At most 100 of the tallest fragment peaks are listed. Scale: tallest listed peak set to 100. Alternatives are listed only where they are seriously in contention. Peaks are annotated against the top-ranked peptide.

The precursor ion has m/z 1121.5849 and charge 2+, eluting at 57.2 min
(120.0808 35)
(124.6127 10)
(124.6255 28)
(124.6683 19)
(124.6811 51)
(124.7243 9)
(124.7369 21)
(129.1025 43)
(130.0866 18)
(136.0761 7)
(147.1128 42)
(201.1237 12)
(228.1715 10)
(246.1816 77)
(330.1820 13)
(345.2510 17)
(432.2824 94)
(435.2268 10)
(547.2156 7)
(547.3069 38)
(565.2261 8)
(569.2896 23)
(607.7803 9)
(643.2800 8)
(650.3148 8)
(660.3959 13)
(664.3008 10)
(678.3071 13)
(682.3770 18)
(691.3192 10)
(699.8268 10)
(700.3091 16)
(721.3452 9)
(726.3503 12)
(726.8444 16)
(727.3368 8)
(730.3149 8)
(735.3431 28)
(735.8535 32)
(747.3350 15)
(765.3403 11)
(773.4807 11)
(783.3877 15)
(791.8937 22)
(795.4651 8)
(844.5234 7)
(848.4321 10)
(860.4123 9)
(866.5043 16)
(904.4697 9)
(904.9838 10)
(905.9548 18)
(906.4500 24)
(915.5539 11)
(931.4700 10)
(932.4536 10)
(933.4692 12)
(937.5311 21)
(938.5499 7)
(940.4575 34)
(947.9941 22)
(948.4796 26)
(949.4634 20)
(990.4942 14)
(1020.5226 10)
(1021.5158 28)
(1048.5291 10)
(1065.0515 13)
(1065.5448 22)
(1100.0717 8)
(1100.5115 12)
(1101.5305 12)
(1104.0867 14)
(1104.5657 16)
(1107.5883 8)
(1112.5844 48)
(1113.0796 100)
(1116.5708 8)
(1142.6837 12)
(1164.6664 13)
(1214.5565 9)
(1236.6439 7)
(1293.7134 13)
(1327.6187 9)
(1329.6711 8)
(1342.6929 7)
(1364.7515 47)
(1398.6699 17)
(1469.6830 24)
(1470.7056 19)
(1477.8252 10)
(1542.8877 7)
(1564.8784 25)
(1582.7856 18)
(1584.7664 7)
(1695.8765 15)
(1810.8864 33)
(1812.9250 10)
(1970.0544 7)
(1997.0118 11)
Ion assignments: {"147.11": "y1 +K", "246.18": "y2 +V", "345.25": "y3 +V", "432.28": "y4 +S", "547.31": "y5 +D", "660.40": "y6 +I", "773.48": "y7 +L", "844.52": "y8 +A", "915.55": "y9 +A", "1142.68": "y11 +NI", "1293.71": "y12 +E[+21.9819]", "1364.75": "y13 +A", "1477.83": "y14 +I", "1564.88": "y15 +S", "904.47": "y17²⁺ +NE", "947.99": "y18²⁺ +S", "1021.52": "y19²⁺ +F", "1065.05": "y20²⁺ +S", "201.12": "b2 +LS", "435.23": "b4 +FS", "678.31": "b6 +NE", "765.34": "b7 +S", "949.46": "b9 +IA", "1327.62": "b12 +E[+21.9819]NI", "1398.67": "b13 +A", "1469.68": "b14 +A", "1582.79": "b15 +L", "1695.88": "b16 +I", "1810.89": "b17 +D", "1997.01": "b19 +SV", "129.10": "y1-H2O", "130.09": "y1-NH3", "228.17": "y2-H2O", "330.18": "b3-H2O", "747.34": "b7-H2O", "860.41": "b8-H2O", "931.47": "b9-H2O", "932.45": "b9-NH3", "650.31": "a6", "1112.58": "p-H2O²⁺", "1113.08": "p-NH3²⁺", "120.08": "F immonium", "1065.54": "y20²⁺ isotope"}
Hits:
* LSFSNESIAENIAALIDSVVK plus a sodium ion in place of a proton (+21.982 Da), site not determined (prob. 0.90)
Source protein: Large ribosomal subunit protein uL1 (rplA, B2UQY5); Protein positions: 179-199; Taxon: Akkermansia muciniphila; Neutral mass: 2241.155 Da

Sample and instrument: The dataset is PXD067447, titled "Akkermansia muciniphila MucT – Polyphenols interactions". Biological source: Akkermansia muciniphila ATCC BAA-835. Conditions of this sample: strain: MucT (ATCC BAA-835); material: cells; medium: basal medium; treatment: vehicle control; time: 12 h. Digestion: trypsin. Instrument = Orbitrap Exploris 480; fragmentation = HCD.